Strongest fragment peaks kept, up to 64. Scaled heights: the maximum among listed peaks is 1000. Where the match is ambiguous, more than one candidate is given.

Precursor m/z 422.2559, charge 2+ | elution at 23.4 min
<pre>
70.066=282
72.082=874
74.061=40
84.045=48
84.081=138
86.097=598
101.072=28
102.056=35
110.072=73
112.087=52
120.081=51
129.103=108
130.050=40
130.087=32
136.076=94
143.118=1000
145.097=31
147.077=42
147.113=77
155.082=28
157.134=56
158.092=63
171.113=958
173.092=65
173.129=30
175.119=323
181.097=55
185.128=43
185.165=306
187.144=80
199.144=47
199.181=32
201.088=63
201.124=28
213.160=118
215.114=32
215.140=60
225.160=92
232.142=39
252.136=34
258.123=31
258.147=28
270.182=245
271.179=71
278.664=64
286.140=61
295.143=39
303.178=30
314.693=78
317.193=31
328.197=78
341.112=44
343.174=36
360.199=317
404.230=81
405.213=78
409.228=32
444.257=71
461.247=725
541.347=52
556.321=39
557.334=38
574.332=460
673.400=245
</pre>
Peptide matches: {"AVVITGAGR": "probable"}
Formula: C36H66N12O11; Precursor error: -0.2 ppm; Precursor neutral mass: 842.497 Da
Ions assigned:
  175.119 y1
  232.142 y2
  303.178 y3
  360.199 y4
  461.247 y5
  574.332 y6
  673.400 y7
  171.113 b2
  270.182 b3
  158.092 y1-NH3
  215.114 y2-NH3
  343.174 y4-NH3
  556.321 y6-H2O
  278.664 y6-H2O²⁺
  328.197 y7-H2O²⁺
  143.118 a2
  185.165 VI-CO internal
  187.144 IT-CO internal
  199.144 VV internal
  213.160 VI internal
  215.140 IT internal
  72.082 Imm-V
  74.061 Imm-T
  86.097 Imm-L/I
  112.087 Imm-R-NH3

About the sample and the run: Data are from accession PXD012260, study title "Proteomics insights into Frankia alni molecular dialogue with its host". The sample derives from Frankia alni ACN14a. Proteolytic enzyme: trypsin. Tandem mass spectra were obtained on Q Exactive.